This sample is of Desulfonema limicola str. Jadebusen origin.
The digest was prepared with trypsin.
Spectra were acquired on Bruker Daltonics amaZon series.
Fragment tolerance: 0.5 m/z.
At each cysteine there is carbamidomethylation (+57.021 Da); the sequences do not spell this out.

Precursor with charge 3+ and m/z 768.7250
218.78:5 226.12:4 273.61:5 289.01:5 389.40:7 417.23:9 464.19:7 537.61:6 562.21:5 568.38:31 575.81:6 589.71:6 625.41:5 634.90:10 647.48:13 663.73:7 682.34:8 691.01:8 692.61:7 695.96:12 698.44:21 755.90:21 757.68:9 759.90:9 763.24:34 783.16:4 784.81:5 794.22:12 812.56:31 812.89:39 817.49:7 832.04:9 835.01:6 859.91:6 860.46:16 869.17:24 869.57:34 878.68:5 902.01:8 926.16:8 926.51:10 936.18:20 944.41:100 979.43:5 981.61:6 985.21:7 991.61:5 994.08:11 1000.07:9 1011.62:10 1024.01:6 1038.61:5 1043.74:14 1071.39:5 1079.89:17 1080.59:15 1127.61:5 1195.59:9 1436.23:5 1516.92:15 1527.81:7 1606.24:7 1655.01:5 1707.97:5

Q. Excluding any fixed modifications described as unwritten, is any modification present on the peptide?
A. No reportable modification.

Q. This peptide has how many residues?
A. 21 residues.

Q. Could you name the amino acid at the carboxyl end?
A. That is lysine (K).

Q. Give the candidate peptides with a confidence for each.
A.
- AFVVPKPGTNPSAEDIINFCK (almost certain, 99%)

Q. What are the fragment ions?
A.
m/z 417.23: b4
m/z 568.38: y4
m/z 647.48: y11 2+
m/z 698.44: b14 2+
m/z 755.90: b15 2+
m/z 794.22: y6
m/z 812.89: b16 2+
m/z 832.04: y15 2+
m/z 860.46: b17-NH3 2+ or b17-H2O 2+
m/z 869.17: b17 2+
m/z 926.16: b18 2+
m/z 944.41: y17 2+
m/z 985.21: y18-H2O 2+
m/z 994.08: y18 2+
m/z 1011.62: b10
m/z 1038.61: y8
m/z 1043.74: y19 2+
m/z 1079.89: b20 2+
m/z 1195.59: b12

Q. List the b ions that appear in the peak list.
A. b4, b10, b12, b14, b15, b16, b17, b18 and b20.

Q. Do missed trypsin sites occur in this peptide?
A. Count: 0.

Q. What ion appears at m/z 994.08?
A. What appears at m/z 994.08 is y18 2+, namely the last 18 residues (VPKPGTNPSAEDIINFCK), charge 2+.

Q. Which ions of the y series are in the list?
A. y4, y6, y8, y11, y15, y17, y18 and y19.